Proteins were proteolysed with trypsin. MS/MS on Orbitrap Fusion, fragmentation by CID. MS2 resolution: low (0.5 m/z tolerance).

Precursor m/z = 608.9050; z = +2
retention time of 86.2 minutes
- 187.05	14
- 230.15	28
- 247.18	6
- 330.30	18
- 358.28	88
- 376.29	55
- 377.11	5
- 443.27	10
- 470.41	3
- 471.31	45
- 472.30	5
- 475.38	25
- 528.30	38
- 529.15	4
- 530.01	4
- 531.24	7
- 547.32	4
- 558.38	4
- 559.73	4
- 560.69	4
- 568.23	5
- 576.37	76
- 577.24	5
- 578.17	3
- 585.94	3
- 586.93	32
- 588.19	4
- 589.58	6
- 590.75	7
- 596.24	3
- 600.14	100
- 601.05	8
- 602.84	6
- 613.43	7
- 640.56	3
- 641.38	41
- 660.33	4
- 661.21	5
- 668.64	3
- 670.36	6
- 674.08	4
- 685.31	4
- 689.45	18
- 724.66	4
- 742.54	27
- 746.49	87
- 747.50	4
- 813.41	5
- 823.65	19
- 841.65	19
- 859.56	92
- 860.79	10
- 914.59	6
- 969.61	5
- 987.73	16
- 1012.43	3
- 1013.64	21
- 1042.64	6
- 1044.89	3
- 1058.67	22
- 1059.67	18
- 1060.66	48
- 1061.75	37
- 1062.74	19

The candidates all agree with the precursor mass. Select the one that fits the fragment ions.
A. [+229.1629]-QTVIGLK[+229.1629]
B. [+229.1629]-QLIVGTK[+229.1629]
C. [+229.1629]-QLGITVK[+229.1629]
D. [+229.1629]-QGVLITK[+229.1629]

The answer is [+229.1629]-QLGITVK[+229.1629], option C. How many b and y ions does each candidate match? 6 for A, 6 for B, 12 for C and 5 for D.

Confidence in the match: firm
Explained peaks: 330.30: a1; 358.28: b1 or y1-H2O; 376.29: y1; 377.11: y1+i; 443.27: a2; 471.31: b2; 472.30: b2+i; 475.38: y2; 528.30: b3; 529.15: b3+i; 558.38: y3-H2O; 576.37: y3; 577.24: y3+i; 600.14: precursor-H2O^2; 613.43: a4; 641.38: b4; 689.45: y4; 742.54: b5; 746.49: y5; 747.50: y5+i; 823.65: b6-H2O; 841.65: b6 or y6-H2O; 859.56: y6